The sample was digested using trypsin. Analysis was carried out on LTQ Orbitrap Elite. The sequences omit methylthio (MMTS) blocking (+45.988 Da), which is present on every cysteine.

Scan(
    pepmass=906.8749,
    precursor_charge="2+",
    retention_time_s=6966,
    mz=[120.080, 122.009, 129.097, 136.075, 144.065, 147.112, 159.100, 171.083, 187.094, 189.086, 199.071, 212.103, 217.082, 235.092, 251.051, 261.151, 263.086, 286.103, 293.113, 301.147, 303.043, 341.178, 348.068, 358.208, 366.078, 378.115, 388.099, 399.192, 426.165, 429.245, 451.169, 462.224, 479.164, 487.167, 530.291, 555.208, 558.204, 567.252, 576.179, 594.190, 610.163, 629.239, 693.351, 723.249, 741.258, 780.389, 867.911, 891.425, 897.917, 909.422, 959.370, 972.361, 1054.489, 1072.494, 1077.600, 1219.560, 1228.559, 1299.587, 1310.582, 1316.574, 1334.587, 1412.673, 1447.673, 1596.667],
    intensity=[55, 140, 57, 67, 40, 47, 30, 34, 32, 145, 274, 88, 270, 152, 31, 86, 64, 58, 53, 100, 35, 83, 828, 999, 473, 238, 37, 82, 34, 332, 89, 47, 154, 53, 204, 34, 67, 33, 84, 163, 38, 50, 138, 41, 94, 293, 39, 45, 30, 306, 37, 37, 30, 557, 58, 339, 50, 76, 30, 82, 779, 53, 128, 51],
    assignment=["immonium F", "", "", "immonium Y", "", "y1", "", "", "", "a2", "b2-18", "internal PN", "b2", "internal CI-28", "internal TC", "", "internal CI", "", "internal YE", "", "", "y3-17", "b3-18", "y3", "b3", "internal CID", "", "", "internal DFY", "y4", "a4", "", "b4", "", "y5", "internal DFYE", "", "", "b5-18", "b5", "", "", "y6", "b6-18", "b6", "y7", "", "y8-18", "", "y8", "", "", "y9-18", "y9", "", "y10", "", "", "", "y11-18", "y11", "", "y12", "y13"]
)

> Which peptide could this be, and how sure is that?
* DTCIDFYESYTAPNK (0.99)